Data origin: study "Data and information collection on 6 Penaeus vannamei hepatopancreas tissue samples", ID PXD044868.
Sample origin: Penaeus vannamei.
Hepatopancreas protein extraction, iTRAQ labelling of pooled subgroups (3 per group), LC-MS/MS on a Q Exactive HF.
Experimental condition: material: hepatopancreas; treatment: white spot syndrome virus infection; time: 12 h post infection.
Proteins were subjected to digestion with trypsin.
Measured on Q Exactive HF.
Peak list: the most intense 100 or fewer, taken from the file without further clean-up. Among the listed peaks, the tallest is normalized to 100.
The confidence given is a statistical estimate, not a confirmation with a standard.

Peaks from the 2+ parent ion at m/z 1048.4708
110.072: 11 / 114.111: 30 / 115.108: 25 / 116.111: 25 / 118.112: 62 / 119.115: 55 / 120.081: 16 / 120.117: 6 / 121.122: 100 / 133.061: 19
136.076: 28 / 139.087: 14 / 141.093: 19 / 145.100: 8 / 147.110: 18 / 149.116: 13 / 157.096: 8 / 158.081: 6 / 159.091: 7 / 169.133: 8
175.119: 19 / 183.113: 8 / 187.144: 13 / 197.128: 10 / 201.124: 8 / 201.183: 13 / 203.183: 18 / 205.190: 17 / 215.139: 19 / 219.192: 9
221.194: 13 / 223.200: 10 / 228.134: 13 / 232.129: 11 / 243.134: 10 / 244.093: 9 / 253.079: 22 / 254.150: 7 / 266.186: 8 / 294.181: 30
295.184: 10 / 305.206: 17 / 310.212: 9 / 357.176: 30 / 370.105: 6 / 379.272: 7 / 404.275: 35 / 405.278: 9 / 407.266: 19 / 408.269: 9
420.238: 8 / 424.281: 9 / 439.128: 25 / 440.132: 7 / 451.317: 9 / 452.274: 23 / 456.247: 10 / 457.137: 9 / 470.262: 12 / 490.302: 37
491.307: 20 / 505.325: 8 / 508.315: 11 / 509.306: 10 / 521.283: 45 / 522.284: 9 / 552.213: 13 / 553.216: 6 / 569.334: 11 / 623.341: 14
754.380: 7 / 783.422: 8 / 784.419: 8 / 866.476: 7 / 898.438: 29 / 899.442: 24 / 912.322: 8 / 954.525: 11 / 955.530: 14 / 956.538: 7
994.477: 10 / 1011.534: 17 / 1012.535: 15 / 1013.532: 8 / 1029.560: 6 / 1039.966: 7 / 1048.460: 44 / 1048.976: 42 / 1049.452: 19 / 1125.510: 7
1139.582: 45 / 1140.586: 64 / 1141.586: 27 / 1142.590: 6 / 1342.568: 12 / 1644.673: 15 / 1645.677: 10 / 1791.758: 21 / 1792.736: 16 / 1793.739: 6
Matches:
1. [iTRAQ8plex]-FGNMGC[Carbamidomethyl]MGGLMDQAFR (0.99)
Theoretical neutral mass: 2094.9414 Da
Precursor mass error: -6.9 ppm
Matched intensity: 29%
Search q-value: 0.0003
Precursor neutral mass: 2094.927 Da
Stretches of unproven order: G5-C6, G8-D12, Q13-F15
Interpreted peaks:
y1: 175.119
y4: 521.283
y9: 994.477
y10: 1125.510
y12: 1342.568
y15: 1644.673
b1: 452.274
b2: 509.306
b3: 623.341
b4: 754.380
a1: 424.281
prec-NH3^2+: 1039.966
reporter ion: 114.111
reporter ion: 115.108
reporter ion: 116.111
reporter ion: 118.112
reporter ion: 119.115
reporter ion: 120.117
reporter ion: 121.122
y4 M+1: 522.284
y15 M+1: 1645.677